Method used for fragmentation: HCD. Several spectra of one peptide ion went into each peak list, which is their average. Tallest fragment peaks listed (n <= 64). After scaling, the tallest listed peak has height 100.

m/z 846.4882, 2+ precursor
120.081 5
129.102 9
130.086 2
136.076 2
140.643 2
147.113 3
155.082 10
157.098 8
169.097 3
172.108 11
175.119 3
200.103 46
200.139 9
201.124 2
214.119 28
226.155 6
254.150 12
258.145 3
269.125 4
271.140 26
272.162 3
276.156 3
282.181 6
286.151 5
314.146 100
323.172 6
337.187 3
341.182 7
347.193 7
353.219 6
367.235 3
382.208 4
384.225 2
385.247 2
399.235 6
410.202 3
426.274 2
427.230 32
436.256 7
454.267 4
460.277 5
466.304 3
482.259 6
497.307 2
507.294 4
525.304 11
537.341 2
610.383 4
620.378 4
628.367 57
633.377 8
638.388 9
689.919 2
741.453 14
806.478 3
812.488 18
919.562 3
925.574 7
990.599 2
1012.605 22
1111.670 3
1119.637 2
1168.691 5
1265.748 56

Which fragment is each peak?
147.113,y1
276.156,y2
347.193,y3
460.277,y4
628.367,y6
741.453,y7
812.488,y8
925.574,y9
1012.605,y10
1111.670,y11
1168.691,y12
1265.748,y13
633.377,y13²⁺
689.919,y14²⁺
200.103,b2
314.146,b3
427.230,b4
129.102,y1-H2O
130.086,y1-NH3
258.145,y2-H2O
410.202,b4-NH3
172.108,a2
286.151,a3
399.235,a4
155.082,internal-PG
157.098,internal-GV
169.097,internal-PA
201.124,internal-SI
214.119,internal-VN
254.150,internal-PGV
272.162,internal-SIA
282.181,internal-ALP
341.182,internal-PGVS
353.219,internal-ALPA
367.235,internal-LPGV
382.208,internal-NLPG
385.247,internal-SIAL
454.267,internal-PGVSI
482.259,internal-PALAE
525.304,internal-PGVSIA

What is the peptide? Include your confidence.
1. [+43.0058]-GVNLPGVSIALPALAEK (0.99)